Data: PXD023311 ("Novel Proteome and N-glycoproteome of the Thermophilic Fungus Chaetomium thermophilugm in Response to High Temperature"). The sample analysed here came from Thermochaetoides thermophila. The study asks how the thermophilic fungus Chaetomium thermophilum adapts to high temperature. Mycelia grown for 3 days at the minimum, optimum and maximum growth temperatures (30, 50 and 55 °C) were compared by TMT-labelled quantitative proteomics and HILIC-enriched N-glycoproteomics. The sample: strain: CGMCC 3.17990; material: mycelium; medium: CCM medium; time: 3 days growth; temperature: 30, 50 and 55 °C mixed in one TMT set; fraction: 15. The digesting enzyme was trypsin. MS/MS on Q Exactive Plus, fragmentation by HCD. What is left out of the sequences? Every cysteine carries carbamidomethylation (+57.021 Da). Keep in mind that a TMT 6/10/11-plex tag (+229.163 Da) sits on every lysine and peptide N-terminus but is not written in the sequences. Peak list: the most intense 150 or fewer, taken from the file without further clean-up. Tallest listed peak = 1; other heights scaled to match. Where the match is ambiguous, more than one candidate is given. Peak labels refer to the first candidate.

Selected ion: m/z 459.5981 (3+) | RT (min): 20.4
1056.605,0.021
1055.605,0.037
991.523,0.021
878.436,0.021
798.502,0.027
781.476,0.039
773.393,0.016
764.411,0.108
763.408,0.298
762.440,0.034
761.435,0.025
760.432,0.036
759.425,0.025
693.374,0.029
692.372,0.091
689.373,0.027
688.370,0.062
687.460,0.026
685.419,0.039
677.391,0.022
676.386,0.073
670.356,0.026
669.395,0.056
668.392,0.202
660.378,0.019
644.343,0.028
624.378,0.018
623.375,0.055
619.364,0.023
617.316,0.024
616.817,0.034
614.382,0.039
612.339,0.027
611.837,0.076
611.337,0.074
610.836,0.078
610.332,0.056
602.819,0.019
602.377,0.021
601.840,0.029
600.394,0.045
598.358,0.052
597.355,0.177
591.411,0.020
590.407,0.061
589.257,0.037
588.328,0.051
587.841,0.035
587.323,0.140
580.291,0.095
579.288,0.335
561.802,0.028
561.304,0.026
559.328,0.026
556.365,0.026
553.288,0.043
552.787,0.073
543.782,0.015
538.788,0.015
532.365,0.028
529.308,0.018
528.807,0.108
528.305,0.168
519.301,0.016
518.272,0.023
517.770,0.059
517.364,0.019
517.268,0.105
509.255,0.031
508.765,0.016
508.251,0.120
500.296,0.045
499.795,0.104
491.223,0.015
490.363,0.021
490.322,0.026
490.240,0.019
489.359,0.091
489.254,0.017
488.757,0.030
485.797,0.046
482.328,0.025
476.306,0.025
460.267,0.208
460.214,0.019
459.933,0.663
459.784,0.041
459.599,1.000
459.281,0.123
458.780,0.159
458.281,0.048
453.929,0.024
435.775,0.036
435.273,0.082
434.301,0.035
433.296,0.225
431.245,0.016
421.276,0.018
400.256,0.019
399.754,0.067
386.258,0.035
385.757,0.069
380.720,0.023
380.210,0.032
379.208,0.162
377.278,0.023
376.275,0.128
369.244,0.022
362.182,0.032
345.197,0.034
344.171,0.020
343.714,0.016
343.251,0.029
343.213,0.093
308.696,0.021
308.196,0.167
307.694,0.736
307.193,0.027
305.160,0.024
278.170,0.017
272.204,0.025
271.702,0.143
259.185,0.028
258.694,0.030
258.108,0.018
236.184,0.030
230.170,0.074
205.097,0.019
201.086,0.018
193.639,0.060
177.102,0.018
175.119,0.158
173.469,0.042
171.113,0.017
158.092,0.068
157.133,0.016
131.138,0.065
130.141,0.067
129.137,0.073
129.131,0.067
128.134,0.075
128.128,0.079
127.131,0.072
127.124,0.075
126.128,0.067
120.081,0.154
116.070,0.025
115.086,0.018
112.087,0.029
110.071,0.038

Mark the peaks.
175.119: y_1 +R; 379.208: y_3 +GF; 508.251: y_4 +E; 579.288: y_5 +A; 692.372: y_6 +I; 763.408: y_7 +A; 878.436: y_8 +D; 991.523: y_9 +L; 193.639: b_1++ +R; 614.382: b_3 +LD; 307.694: b_3++; 685.419: b_4 +A; 343.213: b_4++; 798.502: b_5 +I; 399.754: b_5++; 435.273: b_6++ +A; 499.795: b_7++ +E; 1055.605: b_8 +G; 528.305: b_8++; 601.840: b_9++ +F; 158.092: y_1-NH3; 305.160: y_2-NH3; 362.182: y_3-NH3; 490.240: y_4-H2O; 491.223: y_4-NH3; 482.328: b_2-NH3; 597.355: b_3-NH3; 668.392: b_4-NH3; 781.476: b_5-NH3; 519.301: b_8-H2O++; 453.929: precursor-NH3+++; 459.599: precursor+++; 177.102: int. GF-CO; 201.086: int. AE; 205.097: int. GF; 258.108: int. AEG; 112.087: R-NH3 immonium; 120.081: F immonium; 230.170: whole tag; 126.128: tag reporter; 127.124: tag reporter; 127.131: tag reporter; 128.128: tag reporter; 128.134: tag reporter; 129.131: tag reporter; 129.137: tag reporter; 130.141: tag reporter; 131.138: tag reporter; 308.196: b_3++ 13C; 308.696: b_3++ 13C2; 343.714: b_4++ 13C; 380.210: y_3 13C; 400.256: b_5++ 13C; 435.775: b_6++ 13C; 459.933: precursor+++ 13C; 460.267: precursor+++ 13C2; 500.296: b_7++ 13C; 509.255: y_4 13C; 528.807: b_8++ 13C; 529.308: b_8++ 13C2; 580.291: y_5 13C; 598.358: b_3-NH3 13C; 669.395: b_4-NH3 13C; 693.374: y_6 13C; 764.411: y_7 13C; 1056.605: b_8 13C

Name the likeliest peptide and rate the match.
RLDAIAEGFR (confidence 0.99)

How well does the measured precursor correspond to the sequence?
m/z (calc) = 459.5998; error = -3.6 ppm.